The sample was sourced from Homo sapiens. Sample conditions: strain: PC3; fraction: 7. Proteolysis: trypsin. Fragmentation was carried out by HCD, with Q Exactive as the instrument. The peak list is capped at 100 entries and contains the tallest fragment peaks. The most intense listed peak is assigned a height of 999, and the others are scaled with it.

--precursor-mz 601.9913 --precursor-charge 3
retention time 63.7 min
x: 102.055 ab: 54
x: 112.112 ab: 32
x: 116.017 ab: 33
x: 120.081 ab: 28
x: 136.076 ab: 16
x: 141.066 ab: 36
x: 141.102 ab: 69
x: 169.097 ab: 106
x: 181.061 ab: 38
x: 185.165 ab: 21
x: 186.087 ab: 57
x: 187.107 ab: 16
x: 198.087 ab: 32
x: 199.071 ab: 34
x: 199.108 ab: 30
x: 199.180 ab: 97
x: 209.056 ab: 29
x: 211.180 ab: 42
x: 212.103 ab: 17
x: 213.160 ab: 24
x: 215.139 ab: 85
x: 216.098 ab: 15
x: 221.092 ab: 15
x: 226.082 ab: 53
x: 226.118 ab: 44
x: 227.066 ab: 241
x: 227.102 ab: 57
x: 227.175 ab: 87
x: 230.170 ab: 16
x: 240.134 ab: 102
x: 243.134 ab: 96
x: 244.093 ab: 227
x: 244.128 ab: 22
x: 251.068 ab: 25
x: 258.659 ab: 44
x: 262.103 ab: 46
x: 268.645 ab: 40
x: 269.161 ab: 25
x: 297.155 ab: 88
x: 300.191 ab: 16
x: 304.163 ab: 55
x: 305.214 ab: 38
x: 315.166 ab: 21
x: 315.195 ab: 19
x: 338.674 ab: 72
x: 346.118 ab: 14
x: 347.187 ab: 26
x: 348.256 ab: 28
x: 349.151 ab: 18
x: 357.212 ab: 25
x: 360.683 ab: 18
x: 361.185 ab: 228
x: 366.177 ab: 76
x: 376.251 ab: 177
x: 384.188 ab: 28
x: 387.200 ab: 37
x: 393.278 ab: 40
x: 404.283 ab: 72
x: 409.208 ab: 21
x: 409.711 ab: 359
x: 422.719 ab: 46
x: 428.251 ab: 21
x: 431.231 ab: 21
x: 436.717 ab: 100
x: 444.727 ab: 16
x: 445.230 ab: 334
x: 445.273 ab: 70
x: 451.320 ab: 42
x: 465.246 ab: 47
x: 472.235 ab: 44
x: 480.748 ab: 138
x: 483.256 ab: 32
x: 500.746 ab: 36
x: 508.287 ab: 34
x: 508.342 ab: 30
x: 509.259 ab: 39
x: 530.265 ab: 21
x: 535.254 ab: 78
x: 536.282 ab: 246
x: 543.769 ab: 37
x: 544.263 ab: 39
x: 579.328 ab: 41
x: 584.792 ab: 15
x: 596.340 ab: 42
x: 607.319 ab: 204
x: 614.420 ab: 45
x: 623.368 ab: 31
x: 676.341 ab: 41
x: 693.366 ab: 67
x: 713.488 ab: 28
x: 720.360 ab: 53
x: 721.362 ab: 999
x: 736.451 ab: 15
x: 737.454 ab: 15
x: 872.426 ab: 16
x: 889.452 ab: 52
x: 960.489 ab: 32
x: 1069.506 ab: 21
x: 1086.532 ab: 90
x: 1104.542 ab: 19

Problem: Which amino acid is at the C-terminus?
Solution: Asparagine, i.e. N.

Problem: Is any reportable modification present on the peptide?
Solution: Yes; a TMTpro tag on the N-terminus and carbamidomethylation on C2.

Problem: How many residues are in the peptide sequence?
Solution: Length: 15 residues.

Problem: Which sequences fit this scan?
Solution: (tmtpro)-AC(cam)ANPAAGSVILLEN, very high

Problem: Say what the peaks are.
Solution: 102.055 immonium E | 198.087 int AGS-H2O | 216.098 int AGS | 226.118 int GSV-H2O | 240.134 int PAA | 244.093 y2-H2O | 244.128 int GSV | 262.103 y2 | 297.155 int PAAG | 300.191 int SVI | 305.214 whole tag | 315.166 int AGSV | 346.118 int C(cam)AN | 348.256 a1 | 357.212 int GSVI | 376.251 b1 | 384.188 int PAAGS | 483.256 int PAAGSV | 508.287 a2 | 536.282 b2 | 579.328 a3 | 607.319 b3 | 693.366 a4 | 721.362 b4 | 872.426 b6-NH3 | 889.452 b6 | 960.489 b7 | 1086.532 b9-H2O | 1104.542 b9